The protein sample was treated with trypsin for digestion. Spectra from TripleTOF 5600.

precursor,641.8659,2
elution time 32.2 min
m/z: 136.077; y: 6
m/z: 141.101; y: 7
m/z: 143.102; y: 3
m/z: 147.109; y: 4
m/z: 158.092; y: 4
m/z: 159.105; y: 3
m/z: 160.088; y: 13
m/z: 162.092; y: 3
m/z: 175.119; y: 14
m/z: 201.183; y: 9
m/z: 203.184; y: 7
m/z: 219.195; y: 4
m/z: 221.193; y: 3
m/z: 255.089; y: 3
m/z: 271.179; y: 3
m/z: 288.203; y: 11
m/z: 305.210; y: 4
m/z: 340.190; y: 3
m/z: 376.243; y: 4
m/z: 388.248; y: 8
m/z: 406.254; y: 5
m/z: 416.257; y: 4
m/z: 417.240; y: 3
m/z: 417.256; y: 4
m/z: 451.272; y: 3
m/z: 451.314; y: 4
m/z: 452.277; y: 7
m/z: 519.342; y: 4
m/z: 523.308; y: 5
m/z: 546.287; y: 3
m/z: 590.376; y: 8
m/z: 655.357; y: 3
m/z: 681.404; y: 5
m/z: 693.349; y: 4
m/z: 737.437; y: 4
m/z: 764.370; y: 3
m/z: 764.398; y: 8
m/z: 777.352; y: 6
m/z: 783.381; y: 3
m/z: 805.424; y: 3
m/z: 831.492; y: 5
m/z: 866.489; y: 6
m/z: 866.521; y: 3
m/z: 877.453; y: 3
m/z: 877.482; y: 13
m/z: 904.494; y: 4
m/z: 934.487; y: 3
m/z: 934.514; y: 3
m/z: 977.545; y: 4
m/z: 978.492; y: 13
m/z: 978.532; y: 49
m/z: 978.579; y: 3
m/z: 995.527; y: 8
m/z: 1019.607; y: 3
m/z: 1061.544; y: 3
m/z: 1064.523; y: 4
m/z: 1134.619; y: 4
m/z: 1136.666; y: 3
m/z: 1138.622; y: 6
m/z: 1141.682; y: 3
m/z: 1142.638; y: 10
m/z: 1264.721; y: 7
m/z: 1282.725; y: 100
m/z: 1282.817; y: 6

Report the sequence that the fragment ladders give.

The 2+ precursor ion, m/z 641.8659, has neutral mass 1281.717 Da.

y series, C-terminal residue first, counted from water plus a proton (19.018):
y1 175.119: +156.101 = R
y2 288.203: +113.084 = L/I
y3 417.240: +129.037 = E
y4 546.287: +129.047 = E
y5 693.349: +147.062 = F
y6 764.398: +71.049 = A
y7 877.482: +113.084 = L/I
MH+ minus the last y ion: 405.24 = T with the terminal +304.21

b series (read from the N-terminus; start 1.007, a proton):
b1 406.254: +405.247 = T with the terminal +304.21
b2 519.342: +113.088 = L/I
b3 590.376: +71.034 = A
b4 737.437: +147.061 = F
b5 866.489: +129.052 = E
b6 995.527: +129.038 = E
Going from the last b ion to the whole peptide (MH+ minus water): 269.19 = a gap that could be L/I + R

The assignment is [iTRAQ8plex]-TLAFEELR, and calculation gives its mass as 1281.724 Da. The mass differences alone cannot distinguish L from I.

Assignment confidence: confident, 99%
Fragment matches: 158.092 y1-NH3, 175.119 y1, 271.179 y2-NH3, 288.203 y2, 305.210 cleaved tag, 406.254 b1, 417.240 y3, 519.342 b2, 546.287 y4, 590.376 b3, 693.349 y5, 737.437 b4, 764.398 y6, 866.489 b5, 877.482 y7, 995.527 b6, 1282.725 prec